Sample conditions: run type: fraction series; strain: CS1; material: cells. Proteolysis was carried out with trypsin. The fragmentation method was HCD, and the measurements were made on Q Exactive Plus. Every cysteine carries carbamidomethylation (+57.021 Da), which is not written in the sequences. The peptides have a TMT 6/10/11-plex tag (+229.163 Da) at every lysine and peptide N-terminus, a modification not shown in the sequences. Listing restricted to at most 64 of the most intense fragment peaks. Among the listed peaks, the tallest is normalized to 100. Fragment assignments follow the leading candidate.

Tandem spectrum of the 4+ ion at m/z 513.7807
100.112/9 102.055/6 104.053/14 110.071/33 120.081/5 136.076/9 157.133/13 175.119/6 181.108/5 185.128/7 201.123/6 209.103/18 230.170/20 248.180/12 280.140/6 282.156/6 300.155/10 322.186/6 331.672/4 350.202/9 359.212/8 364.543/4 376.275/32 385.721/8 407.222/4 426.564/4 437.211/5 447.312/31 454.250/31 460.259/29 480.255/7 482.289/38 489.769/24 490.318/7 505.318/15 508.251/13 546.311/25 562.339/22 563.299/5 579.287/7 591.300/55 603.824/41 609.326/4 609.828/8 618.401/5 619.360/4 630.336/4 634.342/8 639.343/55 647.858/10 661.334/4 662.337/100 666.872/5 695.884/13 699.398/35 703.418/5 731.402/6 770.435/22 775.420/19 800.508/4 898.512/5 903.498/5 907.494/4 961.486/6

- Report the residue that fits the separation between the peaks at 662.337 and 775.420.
  The match is leucine or isoleucine (L/I): gap 113.083, residue mass 113.084.

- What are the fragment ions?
  y1 +K (376.275); y2 +A (447.312); y3 +D (562.339); y4 +H (699.398); y4++ (350.202); y5 +A (770.435); y5++ (385.721); y6 +H (907.494); y6++ (454.250); y7++ +A (489.769); y8++ +L (546.311); y8+++ (364.543); y9++ +D (603.824); y10++ +A (639.343); y10+++ (426.564); y11++ +L (695.884); y12++ +A (731.402); b1 +E (359.212); b2 +T (460.259); b3 +M (591.300); b4 +A (662.337); b5 +L (775.420); b7 +AD (961.486); y10-H2O++ (630.336); a4 (634.342); int. AL-CO (157.133); int. AH-CO (181.108); int. AL (185.128); int. AH (209.103); int. AHA (280.140); int. LAD (300.155); int. LAH (322.186); int. DLAH (437.211); Imm-E (102.055); Imm-M (104.053); Imm-H (110.071); intact tag (230.170)

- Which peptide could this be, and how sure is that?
  ETMALADLAHAHDAK
ID confidence: 0.99

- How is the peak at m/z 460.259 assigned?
  The annotation at m/z 460.259 is b2, which stands for the first 2 residues (ET), charge 1+.